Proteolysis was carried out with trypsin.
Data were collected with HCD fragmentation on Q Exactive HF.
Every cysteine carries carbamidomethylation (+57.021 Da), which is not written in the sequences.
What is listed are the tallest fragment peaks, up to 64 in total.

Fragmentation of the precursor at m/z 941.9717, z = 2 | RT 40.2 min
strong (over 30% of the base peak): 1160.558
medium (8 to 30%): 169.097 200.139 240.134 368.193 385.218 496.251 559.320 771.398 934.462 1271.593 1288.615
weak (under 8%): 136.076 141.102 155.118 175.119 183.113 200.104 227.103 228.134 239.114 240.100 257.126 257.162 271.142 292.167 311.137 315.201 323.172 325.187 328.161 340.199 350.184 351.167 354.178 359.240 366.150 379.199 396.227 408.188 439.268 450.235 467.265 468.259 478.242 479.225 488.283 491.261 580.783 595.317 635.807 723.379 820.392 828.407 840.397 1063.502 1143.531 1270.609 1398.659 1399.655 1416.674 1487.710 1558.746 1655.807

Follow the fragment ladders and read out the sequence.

The precursor sits at m/z 941.9717 with charge 2+, so the neutral mass is 1881.929 Da.

The y ladder begins at 19.018 (water plus a proton) and is read from the C-terminus:
y1 175.119: +156.101 = R
y3 359.240: +184.121 = maybe A + L/I; order not shown
y4 488.283: +129.043 = E
y5 559.320: +71.037 = A
y7 771.398: +212.078 = maybe D + P; order not shown
y8 934.462: +163.064 = Y
y9 1063.502: +129.040 = E
y10 1160.558: +97.056 = P
y11 1288.615: +128.057 = Q
y12 1416.674: +128.059 = Q
y13 1487.710: +71.036 = A
y14 1558.746: +71.036 = A
y15 1655.807: +97.061 = P
What remains between the final y ion and the whole peptide (MH+)? 227.13 = maybe A + R, or L/I + N, or Q + V; order not shown

The b ladder begins at 1.007 (a proton) and is read from the N-terminus:
b2 228.134: +227.127 = maybe A + R, or L/I + N, or Q + V; order not shown
b3 325.187: +97.053 = P
b4 396.227: +71.040 = A
b5 467.265: +71.038 = A
b6 595.317: +128.052 = Q
b7 723.379: +128.062 = Q

Combined: [227.127]PAAQQPEY[212.078]AE[184.121]R. These steps give only the mass of each gap.

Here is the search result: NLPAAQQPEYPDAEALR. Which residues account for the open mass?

227.127 Da is NL, whose residues add up to 227.127.
212.078 Da is PD, whose residues add up to 212.080.
184.121 Da is AL, whose residues add up to 184.121.
Total: 1881.922 Da calculated, 1881.929 Da from the precursor.

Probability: 99%
Annotation:
Imm-Y	136.08
int PA-CO	141.10
int PA	169.10
y1	175.12
int AQ	200.10
a2	200.14
int PE	227.10
b2	228.13
int PAA	240.13
int QQ	257.13
int AAQ	271.14
b3	325.19
int AQQ	328.16
int QQP	354.18
y3	359.24
int PAAQ	368.19
b4-NH3	379.20
b4	396.23
a5	439.27
b5-NH3	450.24
b5	467.27
y4	488.28
int PAAQQ	496.25
y5	559.32
y10^2+	580.78
b6	595.32
y11-H2O^2+	635.81
b7	723.38
y7	771.40
y15^2+	828.41
y8	934.46
y9	1063.50
y10-NH3	1143.53
y10	1160.56
y11-H2O	1270.61
y11-NH3	1271.59
y11	1288.62
y12-H2O	1398.66
y12-NH3	1399.66
y12	1416.67
y13	1487.71
y14	1558.75
y15	1655.81